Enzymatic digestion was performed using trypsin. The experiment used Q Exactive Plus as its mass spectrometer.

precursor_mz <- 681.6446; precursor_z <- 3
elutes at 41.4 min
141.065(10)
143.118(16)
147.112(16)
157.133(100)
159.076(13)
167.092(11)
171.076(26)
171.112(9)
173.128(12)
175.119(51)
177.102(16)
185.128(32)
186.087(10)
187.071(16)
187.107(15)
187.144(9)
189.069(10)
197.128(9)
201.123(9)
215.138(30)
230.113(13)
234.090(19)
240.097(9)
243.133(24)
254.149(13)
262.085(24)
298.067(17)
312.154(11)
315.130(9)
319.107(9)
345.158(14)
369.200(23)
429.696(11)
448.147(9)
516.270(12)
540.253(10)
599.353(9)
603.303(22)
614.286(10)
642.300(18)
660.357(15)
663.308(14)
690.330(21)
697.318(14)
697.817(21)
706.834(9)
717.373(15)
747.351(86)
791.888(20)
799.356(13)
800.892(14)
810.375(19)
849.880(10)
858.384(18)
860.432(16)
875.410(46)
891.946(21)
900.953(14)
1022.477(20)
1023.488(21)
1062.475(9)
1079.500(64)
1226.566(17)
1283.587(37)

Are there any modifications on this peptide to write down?
Yes. Reportable: carbamidomethylation on C3 and carbamidomethylation on H17.

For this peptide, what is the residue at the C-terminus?
R (arginine).

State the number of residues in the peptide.
18 amino acid residues.

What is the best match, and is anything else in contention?
ALC[+57.0215]TGEQGFGFQGSSFH[+57.0215]R
Confidence: fairly confident, 90%
Close rivals: none

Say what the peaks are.
157.133	a2
747.351	y6
1079.500	y9
175.119	y1
875.410	y7
1283.587	y11
185.128	b2
262.085	int C[+57.0215]T
369.200	y2
603.303	y4
1023.488	y8 13C
690.330	y5
697.817	y12-17^2
1022.477	y8
234.090	int C[+57.0215]T-28
858.384	y7-17
642.300	y11^2
1226.566	y10
187.071	int GE
345.158	b3
697.318	y12-18^2
799.356	y14^2
159.076	int TG
516.270	y3
429.696	y7-17^2
540.253	y9^2
849.880	y15^2
186.087	int QG
141.065	int TG-18
1062.475	y9-17
448.147	int C[+57.0215]TGE
315.130	int GEQ
319.107	int C[+57.0215]TG